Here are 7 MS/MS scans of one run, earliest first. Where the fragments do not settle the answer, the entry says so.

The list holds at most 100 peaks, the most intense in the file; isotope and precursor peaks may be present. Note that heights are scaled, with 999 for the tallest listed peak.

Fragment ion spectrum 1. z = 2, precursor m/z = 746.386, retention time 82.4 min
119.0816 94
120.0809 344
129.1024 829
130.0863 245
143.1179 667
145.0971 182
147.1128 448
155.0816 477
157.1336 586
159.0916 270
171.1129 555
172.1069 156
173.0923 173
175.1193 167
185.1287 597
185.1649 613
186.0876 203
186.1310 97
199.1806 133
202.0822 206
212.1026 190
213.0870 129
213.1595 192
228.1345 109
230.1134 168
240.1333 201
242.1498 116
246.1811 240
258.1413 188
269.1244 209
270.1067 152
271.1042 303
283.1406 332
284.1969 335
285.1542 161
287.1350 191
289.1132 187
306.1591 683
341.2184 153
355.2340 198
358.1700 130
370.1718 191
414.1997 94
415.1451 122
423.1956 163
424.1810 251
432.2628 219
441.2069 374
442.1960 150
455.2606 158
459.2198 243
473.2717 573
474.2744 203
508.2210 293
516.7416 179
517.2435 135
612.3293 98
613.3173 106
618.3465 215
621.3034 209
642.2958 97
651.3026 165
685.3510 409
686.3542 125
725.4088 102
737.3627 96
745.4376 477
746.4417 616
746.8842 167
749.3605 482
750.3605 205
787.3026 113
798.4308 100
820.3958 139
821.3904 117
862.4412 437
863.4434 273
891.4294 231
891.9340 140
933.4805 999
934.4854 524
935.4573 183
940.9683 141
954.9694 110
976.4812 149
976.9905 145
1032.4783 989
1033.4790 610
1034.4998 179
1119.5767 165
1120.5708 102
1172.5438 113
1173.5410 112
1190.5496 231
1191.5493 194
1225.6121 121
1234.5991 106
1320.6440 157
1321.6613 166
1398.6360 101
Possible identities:
  AVSNSVALQISDMR at M+1 | very strong, 99%
Fragment assignments:
  175.12 y1
  306.16 y2
  508.22 y4
  621.30 y5
  749.36 y6
  862.44 y7
  933.48 y8
  1119.58 y10
  1320.64 y12
  171.11 b2
  258.14 b3
  459.22 b5
  240.13 b3-H2O
  441.21 b5-H2O
  442.20 b5-NH3
  143.12 a2
  737.36 prec-NH3 2+
  271.10 int SNS-H2O
  284.20 int VAL
  289.11 int SNS
  355.23 int LQI
  750.36 y6 iso1
  863.44 y7 iso1
  934.49 y8 iso1
  1120.57 y10 iso1

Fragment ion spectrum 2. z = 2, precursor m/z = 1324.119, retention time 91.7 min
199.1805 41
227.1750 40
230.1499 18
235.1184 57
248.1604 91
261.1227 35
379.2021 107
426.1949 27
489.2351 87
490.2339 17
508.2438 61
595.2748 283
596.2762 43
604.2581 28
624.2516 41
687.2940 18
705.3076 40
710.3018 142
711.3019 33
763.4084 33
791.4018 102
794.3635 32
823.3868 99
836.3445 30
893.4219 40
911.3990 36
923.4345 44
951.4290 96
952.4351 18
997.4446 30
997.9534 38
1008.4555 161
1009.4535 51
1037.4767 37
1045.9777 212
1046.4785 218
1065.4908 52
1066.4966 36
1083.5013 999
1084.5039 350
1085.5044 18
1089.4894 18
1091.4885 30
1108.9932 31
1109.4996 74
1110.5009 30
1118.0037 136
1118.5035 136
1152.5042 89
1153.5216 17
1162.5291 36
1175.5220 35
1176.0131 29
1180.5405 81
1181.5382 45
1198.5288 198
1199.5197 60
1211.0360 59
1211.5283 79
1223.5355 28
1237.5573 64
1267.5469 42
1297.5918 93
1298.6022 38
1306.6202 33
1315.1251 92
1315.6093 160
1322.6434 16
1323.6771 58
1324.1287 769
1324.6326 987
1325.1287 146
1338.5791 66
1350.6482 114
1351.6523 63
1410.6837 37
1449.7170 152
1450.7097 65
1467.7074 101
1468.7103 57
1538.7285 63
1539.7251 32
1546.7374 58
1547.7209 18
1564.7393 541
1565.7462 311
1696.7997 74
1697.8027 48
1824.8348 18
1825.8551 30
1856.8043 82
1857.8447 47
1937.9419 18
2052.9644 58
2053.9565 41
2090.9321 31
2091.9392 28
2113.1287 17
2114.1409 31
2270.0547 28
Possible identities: no peptide assigned

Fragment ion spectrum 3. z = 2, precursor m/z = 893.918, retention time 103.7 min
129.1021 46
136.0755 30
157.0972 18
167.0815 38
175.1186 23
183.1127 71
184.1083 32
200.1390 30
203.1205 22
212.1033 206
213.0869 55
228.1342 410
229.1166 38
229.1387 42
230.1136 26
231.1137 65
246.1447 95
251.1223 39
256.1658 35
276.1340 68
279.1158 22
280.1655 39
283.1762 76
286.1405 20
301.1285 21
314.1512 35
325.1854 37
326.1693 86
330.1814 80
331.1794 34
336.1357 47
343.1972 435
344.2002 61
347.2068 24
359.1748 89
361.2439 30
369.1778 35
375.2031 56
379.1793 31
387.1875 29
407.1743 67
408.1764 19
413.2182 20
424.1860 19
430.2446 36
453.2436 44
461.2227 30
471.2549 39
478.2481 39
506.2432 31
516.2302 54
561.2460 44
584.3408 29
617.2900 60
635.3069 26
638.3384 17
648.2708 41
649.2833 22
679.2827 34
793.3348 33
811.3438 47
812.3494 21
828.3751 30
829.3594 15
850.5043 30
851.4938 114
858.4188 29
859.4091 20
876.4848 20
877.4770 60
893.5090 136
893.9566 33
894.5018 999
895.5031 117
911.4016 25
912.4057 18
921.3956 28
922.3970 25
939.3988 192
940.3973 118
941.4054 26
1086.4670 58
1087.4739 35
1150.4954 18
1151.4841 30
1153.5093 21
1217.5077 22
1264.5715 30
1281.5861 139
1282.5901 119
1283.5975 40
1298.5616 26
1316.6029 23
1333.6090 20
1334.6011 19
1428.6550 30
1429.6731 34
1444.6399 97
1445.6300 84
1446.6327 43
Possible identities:
  GAVMFPYYHSYQPNL | very strong, 99%
Fragment assignments:
  246.14 y2
  343.20 y3
  471.25 y4
  858.42 y7
  1281.59 y10
  1428.66 y11
  228.13 b3
  359.17 b4
  506.24 b5
  1153.51 b10
  1444.64 b12
  828.38 b14 2+
  229.12 y2-NH3
  325.19 y3-H2O
  326.17 y3-NH3
  453.24 y4-H2O
  617.29 y5-NH3
  1264.57 y10-NH3
  911.40 b8-H2O
  1298.56 b11-H2O
  200.14 a3
  331.18 a4
  478.25 a5
  424.19 int PYY
  561.25 int PYYH
  811.34 int PYYHSY
  136.08 immonium Y
  229.14 b3 iso1
  344.20 y3 iso1
  812.35 int PYYHSY iso1
  912.41 b8-H2O iso1
  1282.59 y10 iso1
  1283.60 y10 iso2

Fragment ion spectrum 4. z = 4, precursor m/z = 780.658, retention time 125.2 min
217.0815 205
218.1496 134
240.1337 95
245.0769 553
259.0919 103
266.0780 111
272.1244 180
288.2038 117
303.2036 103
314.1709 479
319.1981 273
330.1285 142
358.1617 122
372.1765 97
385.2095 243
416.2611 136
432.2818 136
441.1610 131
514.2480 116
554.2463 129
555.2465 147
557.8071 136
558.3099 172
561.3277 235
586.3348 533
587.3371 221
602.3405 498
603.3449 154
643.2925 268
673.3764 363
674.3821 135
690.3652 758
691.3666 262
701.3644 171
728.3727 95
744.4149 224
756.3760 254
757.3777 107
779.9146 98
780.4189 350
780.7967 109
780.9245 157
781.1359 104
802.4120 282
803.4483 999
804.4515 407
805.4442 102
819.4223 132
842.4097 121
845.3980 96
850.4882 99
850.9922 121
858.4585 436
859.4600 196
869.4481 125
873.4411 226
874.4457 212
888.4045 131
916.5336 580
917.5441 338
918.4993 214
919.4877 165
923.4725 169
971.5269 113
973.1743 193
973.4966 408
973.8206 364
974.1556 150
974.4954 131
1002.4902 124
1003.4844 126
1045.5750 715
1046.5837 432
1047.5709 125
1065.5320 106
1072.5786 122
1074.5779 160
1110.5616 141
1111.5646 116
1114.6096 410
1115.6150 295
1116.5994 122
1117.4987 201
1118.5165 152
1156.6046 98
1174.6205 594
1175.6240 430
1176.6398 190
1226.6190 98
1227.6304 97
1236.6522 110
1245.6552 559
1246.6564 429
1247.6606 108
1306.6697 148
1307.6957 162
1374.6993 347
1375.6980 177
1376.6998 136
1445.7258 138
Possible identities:
  TVYGEEYKATLDEALKAYTINAAWQLR at M+2 | very strong, 99%
Fragment assignments:
  288.20 y2
  416.26 y3
  602.34 y4
  673.38 y5
  744.41 y6
  858.46 y7
  1072.58 y9
  1074.58 y19 2+
  842.41 b15 2+
  923.47 y16-NH3 2+
  603.34 y4 iso1
  674.38 y5 iso1
  859.46 y7 iso1

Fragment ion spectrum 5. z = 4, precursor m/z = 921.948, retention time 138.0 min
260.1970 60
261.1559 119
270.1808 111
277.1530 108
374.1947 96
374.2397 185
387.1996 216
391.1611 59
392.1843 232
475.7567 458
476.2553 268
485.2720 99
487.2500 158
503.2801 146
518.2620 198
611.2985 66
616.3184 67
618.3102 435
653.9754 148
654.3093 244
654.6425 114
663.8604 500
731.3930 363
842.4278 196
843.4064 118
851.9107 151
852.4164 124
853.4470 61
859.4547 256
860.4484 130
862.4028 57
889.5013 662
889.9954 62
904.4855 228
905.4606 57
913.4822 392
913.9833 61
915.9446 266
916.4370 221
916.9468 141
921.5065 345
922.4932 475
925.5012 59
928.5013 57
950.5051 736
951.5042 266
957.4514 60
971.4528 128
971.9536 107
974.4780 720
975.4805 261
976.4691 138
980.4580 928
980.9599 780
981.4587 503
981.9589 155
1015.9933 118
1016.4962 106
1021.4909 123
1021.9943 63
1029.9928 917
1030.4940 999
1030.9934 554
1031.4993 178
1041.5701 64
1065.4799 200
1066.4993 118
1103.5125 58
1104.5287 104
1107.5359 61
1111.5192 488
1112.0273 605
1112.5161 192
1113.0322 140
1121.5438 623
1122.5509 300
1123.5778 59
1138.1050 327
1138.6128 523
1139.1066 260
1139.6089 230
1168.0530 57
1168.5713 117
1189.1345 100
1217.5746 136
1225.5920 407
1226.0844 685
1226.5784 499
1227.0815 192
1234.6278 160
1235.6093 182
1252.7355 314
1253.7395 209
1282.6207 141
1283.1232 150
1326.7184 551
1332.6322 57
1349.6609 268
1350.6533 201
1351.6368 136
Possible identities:
  VHHELNQFC[Carbamidomethyl]SVHTLQEVYIDLFDQIDENLK at M+1 | very strong, 99%
Fragment assignments:
  260.20 y2
  374.24 y3
  503.28 y4
  618.31 y5
  731.39 y6
  859.45 y7
  974.48 y8
  1121.54 y9
  1234.63 y10
  1349.66 y11
  374.19 b3
  616.32 b5
  1351.64 b11
  851.91 b14 2+
  915.94 b15 2+
  980.46 b16 2+
  653.98 b16 3+
  1029.99 b17 2+
  1111.52 b18 2+
  1168.05 b19 2+
  1225.59 b20 2+
  485.27 y4-H2O
  842.43 y7-NH3
  957.45 y8-NH3
  1104.53 y9-NH3
  1332.63 y11-NH3
  843.41 b14-NH3 2+
  971.45 b16-H2O 2+
  1021.49 b17-NH3 2+
  277.15 int YI
  391.16 int FDQ
  392.18 int EVY
  654.31 b16 3+ iso1
  654.64 b16 3+ iso2
  852.42 b14 2+ iso1
  971.95 b16-H2O 2+ iso1
  975.48 y8 iso1
  980.96 b16 2+ iso1
  981.46 b16 2+ iso2
  981.96 b16 2+ iso3
  1021.99 b17-NH3 2+ iso1
  1030.49 b17 2+ iso1
  1030.99 b17 2+ iso2
  1031.50 b17 2+ iso3
  1112.03 b18 2+ iso1
  1122.55 y9 iso1
  1226.08 b20 2+ iso1
  1226.58 b20 2+ iso2
  1227.08 b20 2+ iso3
  1350.65 y11 iso1

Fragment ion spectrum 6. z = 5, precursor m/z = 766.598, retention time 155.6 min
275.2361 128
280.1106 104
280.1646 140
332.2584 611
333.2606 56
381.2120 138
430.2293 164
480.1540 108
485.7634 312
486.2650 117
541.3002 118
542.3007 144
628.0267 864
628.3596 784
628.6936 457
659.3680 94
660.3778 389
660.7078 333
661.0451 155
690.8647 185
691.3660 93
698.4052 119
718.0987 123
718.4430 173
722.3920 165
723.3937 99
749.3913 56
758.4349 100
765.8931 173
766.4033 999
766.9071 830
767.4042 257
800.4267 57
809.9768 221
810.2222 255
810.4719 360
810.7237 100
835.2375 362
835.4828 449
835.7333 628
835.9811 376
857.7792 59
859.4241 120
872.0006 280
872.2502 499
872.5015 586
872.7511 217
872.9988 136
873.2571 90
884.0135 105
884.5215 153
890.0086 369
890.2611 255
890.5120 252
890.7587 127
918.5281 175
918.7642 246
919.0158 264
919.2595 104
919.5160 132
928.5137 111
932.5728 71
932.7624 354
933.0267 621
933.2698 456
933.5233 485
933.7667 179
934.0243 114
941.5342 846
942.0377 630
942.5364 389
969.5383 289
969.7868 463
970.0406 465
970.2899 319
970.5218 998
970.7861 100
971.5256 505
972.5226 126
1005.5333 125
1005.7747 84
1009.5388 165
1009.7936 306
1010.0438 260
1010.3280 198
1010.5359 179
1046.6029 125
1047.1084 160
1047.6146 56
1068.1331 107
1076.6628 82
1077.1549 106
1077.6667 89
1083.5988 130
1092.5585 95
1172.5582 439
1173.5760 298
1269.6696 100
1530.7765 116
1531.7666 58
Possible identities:
  NTPFLYDLVMTHALEWPSLTVQWLPDVTKPEGK at M+3 | moderate, 80%
  N[Deamidated]TPFLYDLVMTHALEWPSLTVQWLPDVTKPEGK at M+2 | very weak, 10%
Fragment assignments under the best match:
  430.23 y4
  659.37 y6
  758.43 y7
  970.52 y9
  485.76 y9 2+
  1083.60 y10
  542.30 y10 2+
  1269.67 y11
  541.30 y5-NH3
  690.86 y12-NH3 2+
  486.27 y9 2+ iso1
  691.37 y12-NH3 2+ iso1
  971.53 y9 iso1
  972.52 y9 iso2

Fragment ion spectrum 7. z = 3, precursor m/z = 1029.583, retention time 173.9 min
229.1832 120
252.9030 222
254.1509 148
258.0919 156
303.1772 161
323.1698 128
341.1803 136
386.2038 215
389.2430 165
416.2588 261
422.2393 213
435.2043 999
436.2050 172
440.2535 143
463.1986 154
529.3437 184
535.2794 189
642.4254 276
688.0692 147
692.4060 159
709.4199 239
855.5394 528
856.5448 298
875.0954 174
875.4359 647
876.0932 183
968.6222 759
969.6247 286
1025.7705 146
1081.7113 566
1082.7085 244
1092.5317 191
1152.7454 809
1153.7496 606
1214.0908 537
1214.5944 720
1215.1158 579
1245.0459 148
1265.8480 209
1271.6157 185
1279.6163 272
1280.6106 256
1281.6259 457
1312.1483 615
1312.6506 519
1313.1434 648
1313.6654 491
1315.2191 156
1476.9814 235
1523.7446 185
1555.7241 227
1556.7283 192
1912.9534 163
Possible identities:
  GLNTPIITQNENGPC[Carbamidomethyl]PLLAIINVLLLQR at M+2 | moderate, 75%
  GLNTPIITQNEN[Deamidated]GPC[Carbamidomethyl]PLLAIINVLLLQR at M+1 | very weak, 10%
Fragment assignments under the best match:
  303.18 y2
  416.26 y3
  529.34 y4
  642.43 y5
  855.54 y7
  968.62 y8
  1081.71 y9
  1152.75 y10
  1265.85 y11
  386.20 b4
  709.42 b7
  692.41 b7-NH3
  856.54 y7 iso1
  969.62 y8 iso1
  1082.71 y9 iso1
  1153.75 y10 iso1

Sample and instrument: The analysed material came from Nematostella vectensis. The digest was prepared with trypsin. Peptides were fragmented with HCD and the spectra were recorded on Q Exactive.